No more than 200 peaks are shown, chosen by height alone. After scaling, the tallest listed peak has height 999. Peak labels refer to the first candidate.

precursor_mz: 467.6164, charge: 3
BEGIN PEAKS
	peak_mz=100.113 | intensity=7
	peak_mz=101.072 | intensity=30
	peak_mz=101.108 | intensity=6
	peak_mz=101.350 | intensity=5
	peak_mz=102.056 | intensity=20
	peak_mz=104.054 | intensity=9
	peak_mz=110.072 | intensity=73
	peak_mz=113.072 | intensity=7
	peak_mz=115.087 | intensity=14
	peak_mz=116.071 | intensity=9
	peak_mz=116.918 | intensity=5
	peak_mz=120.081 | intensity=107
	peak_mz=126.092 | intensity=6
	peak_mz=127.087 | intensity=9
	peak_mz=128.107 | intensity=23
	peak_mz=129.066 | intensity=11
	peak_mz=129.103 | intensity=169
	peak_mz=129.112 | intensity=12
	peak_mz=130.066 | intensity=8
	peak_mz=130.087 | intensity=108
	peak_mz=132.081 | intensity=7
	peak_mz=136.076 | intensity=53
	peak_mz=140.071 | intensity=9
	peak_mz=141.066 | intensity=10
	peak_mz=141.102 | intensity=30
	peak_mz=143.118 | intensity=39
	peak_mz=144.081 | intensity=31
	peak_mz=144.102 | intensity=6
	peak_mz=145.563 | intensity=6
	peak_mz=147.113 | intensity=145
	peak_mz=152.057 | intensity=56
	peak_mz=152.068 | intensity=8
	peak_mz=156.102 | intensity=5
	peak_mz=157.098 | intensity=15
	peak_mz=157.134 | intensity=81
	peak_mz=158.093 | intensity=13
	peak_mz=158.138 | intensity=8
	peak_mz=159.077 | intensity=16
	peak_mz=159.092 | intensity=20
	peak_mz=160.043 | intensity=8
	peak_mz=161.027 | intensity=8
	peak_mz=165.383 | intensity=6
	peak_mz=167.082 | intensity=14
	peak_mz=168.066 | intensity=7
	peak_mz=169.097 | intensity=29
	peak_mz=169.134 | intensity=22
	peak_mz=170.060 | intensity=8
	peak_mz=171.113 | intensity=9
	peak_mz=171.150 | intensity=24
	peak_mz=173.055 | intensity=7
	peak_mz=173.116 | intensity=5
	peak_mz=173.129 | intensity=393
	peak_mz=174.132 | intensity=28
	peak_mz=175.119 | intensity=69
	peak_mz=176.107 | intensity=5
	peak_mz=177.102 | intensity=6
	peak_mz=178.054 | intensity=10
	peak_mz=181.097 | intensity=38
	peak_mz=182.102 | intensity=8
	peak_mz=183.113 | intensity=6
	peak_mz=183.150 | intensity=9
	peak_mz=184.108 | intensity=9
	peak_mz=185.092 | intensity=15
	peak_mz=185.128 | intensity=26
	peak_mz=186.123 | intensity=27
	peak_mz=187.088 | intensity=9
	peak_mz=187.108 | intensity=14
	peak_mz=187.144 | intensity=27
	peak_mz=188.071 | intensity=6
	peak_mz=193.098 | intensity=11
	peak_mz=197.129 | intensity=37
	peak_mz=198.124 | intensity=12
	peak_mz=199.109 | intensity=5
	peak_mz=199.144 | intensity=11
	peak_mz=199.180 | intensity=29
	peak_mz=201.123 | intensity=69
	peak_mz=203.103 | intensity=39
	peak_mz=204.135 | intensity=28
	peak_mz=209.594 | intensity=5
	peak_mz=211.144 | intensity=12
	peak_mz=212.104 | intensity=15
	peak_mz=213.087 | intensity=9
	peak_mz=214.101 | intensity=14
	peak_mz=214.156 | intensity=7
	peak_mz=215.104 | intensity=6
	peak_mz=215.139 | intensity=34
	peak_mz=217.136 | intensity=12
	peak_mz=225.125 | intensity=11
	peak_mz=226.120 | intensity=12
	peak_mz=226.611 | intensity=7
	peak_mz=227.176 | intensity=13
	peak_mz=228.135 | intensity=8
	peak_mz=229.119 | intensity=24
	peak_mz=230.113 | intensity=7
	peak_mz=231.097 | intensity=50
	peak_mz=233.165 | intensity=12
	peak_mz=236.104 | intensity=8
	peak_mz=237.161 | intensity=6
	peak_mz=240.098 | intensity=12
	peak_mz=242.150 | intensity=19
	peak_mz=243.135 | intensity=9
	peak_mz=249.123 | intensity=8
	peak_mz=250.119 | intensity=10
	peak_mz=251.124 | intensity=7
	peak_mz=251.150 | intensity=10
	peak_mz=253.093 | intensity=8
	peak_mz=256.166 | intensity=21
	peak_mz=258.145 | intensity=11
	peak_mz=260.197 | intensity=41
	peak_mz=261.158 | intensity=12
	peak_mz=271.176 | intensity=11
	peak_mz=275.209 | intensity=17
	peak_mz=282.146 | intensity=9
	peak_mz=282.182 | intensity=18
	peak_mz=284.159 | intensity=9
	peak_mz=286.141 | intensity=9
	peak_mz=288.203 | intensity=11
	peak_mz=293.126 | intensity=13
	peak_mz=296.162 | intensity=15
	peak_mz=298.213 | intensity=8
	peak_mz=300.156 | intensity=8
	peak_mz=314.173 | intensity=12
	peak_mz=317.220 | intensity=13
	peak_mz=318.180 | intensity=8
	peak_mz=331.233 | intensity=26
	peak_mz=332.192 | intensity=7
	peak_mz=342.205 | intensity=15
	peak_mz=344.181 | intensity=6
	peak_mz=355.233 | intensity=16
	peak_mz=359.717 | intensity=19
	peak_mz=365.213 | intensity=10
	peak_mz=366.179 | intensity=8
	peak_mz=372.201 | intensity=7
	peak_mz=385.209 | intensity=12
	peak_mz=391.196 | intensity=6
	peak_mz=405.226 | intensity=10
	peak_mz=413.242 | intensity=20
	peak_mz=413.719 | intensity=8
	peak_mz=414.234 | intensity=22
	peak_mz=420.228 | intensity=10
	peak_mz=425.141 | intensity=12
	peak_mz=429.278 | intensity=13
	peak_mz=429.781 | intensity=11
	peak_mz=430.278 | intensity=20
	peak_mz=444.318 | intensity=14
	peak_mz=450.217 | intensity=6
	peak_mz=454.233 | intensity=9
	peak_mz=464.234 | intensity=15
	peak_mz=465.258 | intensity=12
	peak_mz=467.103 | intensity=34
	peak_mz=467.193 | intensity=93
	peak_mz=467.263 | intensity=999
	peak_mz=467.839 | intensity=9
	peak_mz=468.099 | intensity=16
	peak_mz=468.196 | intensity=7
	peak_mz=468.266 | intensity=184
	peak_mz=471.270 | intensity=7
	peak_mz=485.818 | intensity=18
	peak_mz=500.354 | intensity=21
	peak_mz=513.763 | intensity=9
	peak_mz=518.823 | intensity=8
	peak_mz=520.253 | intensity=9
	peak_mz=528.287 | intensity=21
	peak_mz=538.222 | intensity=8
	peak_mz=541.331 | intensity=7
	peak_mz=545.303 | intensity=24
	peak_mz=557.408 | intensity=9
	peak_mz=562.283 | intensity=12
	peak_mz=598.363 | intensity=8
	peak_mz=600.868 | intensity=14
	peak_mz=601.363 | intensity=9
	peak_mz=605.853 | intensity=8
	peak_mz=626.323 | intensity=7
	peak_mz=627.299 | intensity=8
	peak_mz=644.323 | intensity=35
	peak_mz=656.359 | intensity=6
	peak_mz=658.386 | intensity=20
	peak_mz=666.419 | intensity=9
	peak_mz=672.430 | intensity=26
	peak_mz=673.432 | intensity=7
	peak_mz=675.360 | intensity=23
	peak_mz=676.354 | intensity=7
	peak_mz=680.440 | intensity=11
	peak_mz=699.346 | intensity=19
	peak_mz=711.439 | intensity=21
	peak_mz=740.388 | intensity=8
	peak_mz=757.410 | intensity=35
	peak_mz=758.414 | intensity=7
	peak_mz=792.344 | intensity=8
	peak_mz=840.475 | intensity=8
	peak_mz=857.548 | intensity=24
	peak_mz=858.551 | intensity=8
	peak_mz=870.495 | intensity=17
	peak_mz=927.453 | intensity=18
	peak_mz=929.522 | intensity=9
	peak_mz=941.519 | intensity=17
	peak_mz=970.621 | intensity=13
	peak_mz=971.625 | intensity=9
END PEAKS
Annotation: 173.129 a2+ | 129.103 y1-H2O+ | 147.113 y1+ | 130.087 y1-NH3+ | 201.123 b2+ | 260.197 y2+ | 174.132 a2+ 13C | 672.430 y6+ | 331.233 y3+ | 857.548 y7+ | 414.234 internal IK[+57.0215]D | 413.242 internal DILA | 102.056 imm E | 485.818 y8++ | 342.205 internal DIL | 600.868 y10++ | 444.318 y4+ | 970.621 y8+ | 429.278 y7++ | 429.781 y7++ 13C | 365.213 b6++ | 284.159 b3-H2O+ | 971.625 y8+ 13C | 557.408 y5+ | 858.551 y7+ 13C | 413.719 b7-H2O++ | 298.213 internal ILA | 673.432 y6+ 13C | 541.331 y9-H2O++ | 344.181 internal LTE | 183.113 b2-H2O+ | 101.108 imm K
ID: SLTEIK[+57.0215]DILAIK
Certainty: 80%
Other possibilities: SLTEIKD[+57.0215]ILAIK [10%]
Localization is not certain.
Neutral mass: 1399.827 Da

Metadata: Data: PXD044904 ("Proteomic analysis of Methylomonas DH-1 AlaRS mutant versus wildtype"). The sample was prepared from Methylomonas sp. The digesting enzyme was trypsin. The instrument in this experiment was Q Exactive Plus; ions were fragmented by HCD.